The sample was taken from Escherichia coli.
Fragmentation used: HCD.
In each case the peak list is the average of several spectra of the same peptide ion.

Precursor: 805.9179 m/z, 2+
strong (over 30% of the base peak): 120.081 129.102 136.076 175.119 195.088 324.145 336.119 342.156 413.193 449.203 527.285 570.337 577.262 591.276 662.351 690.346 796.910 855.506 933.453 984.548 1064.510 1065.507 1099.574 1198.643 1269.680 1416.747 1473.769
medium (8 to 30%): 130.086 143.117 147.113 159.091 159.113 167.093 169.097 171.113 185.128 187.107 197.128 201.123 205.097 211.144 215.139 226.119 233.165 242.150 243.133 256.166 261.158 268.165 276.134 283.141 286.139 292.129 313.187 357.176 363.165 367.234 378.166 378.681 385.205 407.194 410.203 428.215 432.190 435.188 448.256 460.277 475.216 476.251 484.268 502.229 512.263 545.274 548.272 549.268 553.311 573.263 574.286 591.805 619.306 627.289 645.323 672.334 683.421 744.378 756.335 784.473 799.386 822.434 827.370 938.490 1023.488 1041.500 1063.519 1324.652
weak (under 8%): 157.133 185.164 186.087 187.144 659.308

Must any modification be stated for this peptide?
No modification to report.

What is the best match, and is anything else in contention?
#1 HGFAVDEATLPANLR, 99%

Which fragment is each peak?
| m/z | ion |
|---|---|
| 120.081 | imm. F |
| 167.093 | a(2) |
| 175.119 | y(1) |
| 195.088 | b(2) |
| 276.134 | GFA internal |
| 283.141 | PAN internal |
| 286.139 | AVD internal |
| 324.145 | b(3)-H2O |
| 342.156 | b(3) |
| 413.193 | b(4) |
| 484.268 | y(9)-NH3(2+) |
| 512.263 | b(5) |
| 553.311 | y(5)-NH3 |
| 570.337 | y(5) |
| 627.289 | b(6) |
| 683.421 | y(6) |
| 756.335 | b(7) |
| 784.473 | y(7) |
| 796.910 | prec-H2O(2+) |
| 827.370 | b(8) |
| 855.506 | y(8) |
| 984.548 | y(9) |
| 1023.488 | b(10)-H2O |
| 1041.500 | b(10) |
| 1099.574 | y(10) |
| 1198.643 | y(11) |
| 1269.680 | y(12) |
| 1416.747 | y(13) |
| 1473.769 | y(14) |